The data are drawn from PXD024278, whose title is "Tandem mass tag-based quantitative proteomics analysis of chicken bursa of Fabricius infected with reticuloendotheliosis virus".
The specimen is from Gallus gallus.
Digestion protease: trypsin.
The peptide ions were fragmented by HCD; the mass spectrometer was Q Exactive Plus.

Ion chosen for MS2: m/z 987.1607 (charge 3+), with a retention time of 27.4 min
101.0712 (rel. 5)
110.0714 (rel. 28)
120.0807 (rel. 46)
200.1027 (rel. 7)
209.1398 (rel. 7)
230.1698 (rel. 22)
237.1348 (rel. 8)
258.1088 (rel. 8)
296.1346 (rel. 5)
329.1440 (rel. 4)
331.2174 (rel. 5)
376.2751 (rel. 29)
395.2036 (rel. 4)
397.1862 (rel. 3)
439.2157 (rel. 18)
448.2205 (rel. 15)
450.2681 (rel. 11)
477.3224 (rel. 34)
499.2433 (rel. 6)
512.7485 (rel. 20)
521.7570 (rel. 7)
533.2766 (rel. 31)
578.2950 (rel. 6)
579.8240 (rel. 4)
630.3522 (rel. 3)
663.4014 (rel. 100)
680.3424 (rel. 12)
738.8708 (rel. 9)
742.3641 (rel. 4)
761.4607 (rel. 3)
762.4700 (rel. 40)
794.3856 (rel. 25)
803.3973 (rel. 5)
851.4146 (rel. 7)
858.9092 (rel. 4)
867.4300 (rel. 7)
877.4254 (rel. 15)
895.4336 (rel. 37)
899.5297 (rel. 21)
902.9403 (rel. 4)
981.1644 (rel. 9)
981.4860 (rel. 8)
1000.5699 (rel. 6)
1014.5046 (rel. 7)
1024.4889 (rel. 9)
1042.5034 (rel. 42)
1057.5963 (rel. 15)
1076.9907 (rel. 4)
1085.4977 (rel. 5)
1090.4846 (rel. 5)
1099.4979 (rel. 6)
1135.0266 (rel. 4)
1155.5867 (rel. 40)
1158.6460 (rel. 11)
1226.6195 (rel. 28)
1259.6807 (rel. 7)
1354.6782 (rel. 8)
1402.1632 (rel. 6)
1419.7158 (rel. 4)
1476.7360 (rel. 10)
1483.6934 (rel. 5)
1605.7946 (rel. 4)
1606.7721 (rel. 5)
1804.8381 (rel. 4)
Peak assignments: Q immonium at 101.0712, H immonium at 110.0714, F immonium at 120.0807, internal AQ at 200.1027, internal HV-CO at 209.1398, intact tag at 230.1698, internal HV at 237.1348, internal QE at 258.1088, internal GTH at 296.1346, internal AQE at 329.1440, b1 at 331.2174, y1 at 376.2751, internal GTHV at 395.2036, y5 2+ at 450.2681, y2 at 477.3224, b3 at 533.2766, y8 2+ at 579.8240, y9 2+ at 630.3522, y3 at 663.4014, b4 at 680.3424, y11 2+ at 738.8708, y4 at 762.4700, b5 at 794.3856, y12 2+ at 803.3973, y13-NH3 2+ at 858.9092, y13 2+ at 867.4300, b6-H2O at 877.4254, b6 at 895.4336, y5 at 899.5297, y14 2+ at 902.9403, p-H2O 3+ at 981.1644, p-NH3 3+ at 981.4860, y6 at 1000.5699, a7 at 1014.5046, b7-H2O at 1024.4889, b7 at 1042.5034, y7 at 1057.5963, b18-H2O 2+ at 1090.4846, b18 2+ at 1099.4979, b8 at 1155.5867, y8 at 1158.6460, b9 at 1226.6195, y9 at 1259.6807, b10 at 1354.6782, y10 at 1419.7158, y11 at 1476.7360, y12 at 1605.7946
Proposed peptides:
1) (+229.16)-TSDFNTFLAQEGC(+57.02)TTGTHVWTK(+229.16), probability 0.99
Modified residues: a TMT 6/10/11-plex tag on the N-terminus, carbamidomethylation on C13 and a TMT 6/10/11-plex tag on K22 | Formula: C125[13C]8H201N31[15N]2O41S | Precursor error: +0.5 ppm | Explained intensity: 86% | Backbone bonds with an ion: 20 of 21 | Protein match: Cysteine and histidine-rich domain-containing protein 1 (CHORDC1, Q5ZML4) | Location: 199-220 | Neutral mass: 2958.460 Da | Residues whose order the peaks leave open: S2-D3